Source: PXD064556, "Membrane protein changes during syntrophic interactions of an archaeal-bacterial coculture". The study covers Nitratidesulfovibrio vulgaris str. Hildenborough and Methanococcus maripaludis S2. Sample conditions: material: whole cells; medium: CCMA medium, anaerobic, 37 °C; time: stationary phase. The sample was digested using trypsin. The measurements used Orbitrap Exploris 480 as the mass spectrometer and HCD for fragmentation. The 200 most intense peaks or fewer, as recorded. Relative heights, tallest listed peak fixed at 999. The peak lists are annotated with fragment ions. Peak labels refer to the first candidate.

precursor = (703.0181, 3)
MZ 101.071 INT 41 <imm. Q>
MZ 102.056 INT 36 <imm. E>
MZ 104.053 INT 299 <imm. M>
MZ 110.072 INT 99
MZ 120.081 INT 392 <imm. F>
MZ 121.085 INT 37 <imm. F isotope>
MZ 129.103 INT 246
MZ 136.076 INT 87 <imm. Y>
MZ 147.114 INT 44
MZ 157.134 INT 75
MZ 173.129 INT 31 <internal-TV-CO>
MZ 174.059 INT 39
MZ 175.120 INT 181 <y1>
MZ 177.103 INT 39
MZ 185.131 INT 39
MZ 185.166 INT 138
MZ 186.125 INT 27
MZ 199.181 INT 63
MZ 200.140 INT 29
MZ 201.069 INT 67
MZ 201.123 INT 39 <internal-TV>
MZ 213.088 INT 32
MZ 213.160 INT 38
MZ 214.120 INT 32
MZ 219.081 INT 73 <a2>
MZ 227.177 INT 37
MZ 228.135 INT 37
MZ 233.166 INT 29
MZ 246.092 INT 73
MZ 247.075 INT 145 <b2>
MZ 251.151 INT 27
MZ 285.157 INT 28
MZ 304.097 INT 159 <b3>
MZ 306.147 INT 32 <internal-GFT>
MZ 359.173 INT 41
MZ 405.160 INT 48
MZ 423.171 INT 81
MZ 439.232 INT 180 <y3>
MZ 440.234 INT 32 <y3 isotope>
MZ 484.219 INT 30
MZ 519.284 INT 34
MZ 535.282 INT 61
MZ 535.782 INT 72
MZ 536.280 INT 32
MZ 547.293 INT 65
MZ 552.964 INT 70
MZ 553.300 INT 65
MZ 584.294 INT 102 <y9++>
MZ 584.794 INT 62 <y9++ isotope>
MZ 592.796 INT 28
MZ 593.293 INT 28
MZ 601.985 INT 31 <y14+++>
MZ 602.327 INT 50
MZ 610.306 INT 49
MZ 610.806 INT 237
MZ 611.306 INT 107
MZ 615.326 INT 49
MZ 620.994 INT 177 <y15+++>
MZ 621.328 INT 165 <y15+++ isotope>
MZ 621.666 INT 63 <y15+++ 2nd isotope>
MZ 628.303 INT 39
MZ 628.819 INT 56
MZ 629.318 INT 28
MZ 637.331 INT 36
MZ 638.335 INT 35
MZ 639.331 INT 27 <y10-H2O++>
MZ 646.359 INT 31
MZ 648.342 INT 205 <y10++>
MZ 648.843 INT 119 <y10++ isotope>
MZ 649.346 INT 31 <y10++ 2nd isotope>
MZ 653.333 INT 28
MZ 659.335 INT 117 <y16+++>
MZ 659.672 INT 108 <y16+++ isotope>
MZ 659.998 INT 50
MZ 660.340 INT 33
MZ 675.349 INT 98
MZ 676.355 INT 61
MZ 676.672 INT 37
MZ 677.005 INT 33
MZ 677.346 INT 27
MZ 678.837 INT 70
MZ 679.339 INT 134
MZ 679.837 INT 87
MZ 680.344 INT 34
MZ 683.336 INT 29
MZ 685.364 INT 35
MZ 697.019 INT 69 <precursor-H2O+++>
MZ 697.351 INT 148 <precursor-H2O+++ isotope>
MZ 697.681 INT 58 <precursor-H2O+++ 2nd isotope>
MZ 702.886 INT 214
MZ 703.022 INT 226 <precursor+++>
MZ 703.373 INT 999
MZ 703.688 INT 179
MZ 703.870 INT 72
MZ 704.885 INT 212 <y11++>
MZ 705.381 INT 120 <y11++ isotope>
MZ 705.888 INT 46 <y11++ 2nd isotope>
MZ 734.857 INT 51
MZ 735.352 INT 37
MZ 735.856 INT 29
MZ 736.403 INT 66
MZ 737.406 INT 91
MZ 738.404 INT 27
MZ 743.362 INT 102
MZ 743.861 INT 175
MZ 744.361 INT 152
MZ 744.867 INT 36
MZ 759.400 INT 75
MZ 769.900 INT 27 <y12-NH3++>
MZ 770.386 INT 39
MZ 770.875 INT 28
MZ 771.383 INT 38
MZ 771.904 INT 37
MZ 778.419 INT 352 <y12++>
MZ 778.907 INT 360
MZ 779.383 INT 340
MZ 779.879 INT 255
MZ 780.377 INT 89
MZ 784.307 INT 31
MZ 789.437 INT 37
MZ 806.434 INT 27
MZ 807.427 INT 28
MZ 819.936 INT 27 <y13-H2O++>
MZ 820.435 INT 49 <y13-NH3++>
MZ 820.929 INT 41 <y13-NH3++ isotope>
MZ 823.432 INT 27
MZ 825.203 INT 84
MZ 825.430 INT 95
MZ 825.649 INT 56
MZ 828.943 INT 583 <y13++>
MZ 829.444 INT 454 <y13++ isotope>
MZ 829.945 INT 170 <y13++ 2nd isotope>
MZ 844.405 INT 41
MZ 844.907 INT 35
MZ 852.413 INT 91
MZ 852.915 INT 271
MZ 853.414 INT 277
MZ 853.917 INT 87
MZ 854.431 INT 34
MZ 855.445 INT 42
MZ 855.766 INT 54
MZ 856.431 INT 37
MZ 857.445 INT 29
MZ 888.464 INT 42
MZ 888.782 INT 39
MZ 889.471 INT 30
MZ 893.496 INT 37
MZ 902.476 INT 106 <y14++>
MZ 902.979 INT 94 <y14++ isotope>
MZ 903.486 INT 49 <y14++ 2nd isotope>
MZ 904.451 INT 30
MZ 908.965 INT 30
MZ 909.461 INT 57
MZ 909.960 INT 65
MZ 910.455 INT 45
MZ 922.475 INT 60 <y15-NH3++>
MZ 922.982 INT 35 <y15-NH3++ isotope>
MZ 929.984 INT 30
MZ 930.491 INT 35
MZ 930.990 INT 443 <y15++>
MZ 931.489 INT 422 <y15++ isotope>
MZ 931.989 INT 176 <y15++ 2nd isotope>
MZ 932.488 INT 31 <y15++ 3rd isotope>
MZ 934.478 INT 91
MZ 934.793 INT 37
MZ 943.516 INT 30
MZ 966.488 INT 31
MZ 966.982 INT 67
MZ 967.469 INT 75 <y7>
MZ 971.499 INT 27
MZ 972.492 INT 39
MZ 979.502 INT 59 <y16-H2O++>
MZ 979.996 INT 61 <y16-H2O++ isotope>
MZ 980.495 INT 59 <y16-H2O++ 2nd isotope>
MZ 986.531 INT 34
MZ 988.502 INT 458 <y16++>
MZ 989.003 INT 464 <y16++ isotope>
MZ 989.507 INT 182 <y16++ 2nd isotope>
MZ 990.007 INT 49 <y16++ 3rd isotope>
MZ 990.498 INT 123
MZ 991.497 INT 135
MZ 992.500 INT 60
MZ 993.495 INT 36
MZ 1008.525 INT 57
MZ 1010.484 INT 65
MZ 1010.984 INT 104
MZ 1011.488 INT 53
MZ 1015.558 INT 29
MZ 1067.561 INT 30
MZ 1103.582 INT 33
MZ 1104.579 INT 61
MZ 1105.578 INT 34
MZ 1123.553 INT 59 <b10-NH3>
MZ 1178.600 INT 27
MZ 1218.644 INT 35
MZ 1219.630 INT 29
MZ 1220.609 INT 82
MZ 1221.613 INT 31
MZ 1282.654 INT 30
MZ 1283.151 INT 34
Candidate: MDGFTFIKTVREQDTYR
Posterior probability: 99%
Calculated mass: 2106.0204 Da
Bond coverage: 11 of 16
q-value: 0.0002
Taxon: Nitratidesulfovibrio vulgaris
Observed mass: 2106.032 Da
Order not fixed by the main ion series: T9-V10, R11-D14, T15-Y16